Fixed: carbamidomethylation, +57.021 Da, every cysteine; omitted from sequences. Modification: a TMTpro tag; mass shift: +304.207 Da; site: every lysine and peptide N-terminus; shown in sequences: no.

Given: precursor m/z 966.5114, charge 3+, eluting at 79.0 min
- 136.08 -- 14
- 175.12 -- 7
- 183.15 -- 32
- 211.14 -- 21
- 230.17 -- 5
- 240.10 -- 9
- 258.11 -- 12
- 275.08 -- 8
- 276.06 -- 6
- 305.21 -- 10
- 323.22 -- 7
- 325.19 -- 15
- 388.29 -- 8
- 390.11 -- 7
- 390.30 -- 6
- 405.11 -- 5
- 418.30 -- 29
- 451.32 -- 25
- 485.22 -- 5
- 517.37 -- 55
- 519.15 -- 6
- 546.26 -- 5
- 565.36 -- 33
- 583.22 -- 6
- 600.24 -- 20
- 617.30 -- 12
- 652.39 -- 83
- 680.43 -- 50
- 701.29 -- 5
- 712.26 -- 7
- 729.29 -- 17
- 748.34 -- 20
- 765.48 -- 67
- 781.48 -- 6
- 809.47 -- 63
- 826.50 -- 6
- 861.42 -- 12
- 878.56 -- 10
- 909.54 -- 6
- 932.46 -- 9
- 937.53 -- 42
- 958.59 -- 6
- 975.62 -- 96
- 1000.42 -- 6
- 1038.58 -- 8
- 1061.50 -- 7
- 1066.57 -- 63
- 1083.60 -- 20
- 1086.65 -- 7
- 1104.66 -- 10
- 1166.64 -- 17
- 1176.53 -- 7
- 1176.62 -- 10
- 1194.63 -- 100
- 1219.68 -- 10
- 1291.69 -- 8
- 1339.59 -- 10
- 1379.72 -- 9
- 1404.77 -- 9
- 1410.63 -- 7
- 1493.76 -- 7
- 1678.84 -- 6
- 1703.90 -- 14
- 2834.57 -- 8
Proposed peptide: LVYEQEQPLNCDEPILSNK 0.99
PTMs: only the fixed ones
Precursor mass error: -0.5 ppm
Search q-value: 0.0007
Organism: Rattus norvegicus
Termini: one end was not made by the enzyme
Order not shown by the fragments: none
Ion assignments: 1194.63 [b7], 975.62 [y6], 652.39 [y3], 765.48 [y4], 809.47 [b4], 1066.57 [b6], 517.37 [b2], 680.43 [b3], 937.53 [b5], 565.36 [y2], 183.15 [int. PL-CO], 418.30 [b1], 451.32 [y1], 211.14 [int. PL], 600.24 [int. PLNCD], 729.29 [int. PLNCDE], 1166.64 [a7], 325.19 [int. PLN], 136.08 [Y immonium], 1703.90 [y12], 258.11 [int. EQ], 305.21 [cleaved tag], 1176.62 [b7-H2O], 1219.68 [y8], 1104.66 [y7], 878.56 [y5], 1404.77 [b9], 240.10 [int. EQ-H2O], 1379.72 [y9], 275.08 [int. NC], 1038.58 [a6], 1291.69 [b8], 390.11 [int. NCD], 1086.65 [y7-H2O], 1493.76 [y10], 276.06 [int. CD], 519.15 [int. NCDE], 958.59 [y6-NH3], 781.48 [a4], 390.30 [a1], 909.54 [a5], 1678.84 [b11], 405.11 [int. CDE], 485.22 [int. PLNC]

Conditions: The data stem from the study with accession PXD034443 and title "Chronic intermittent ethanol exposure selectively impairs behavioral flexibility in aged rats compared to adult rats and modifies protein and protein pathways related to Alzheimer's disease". The analysed material came from Rattus norvegicus. Sample details: material: hippocampus; time: young adult (8 weeks old at start); tmt mix: ethanol gavage and water gavage rats; fraction: 20. Proteolysis: trypsin. The instrument in this experiment was Q Exactive HF.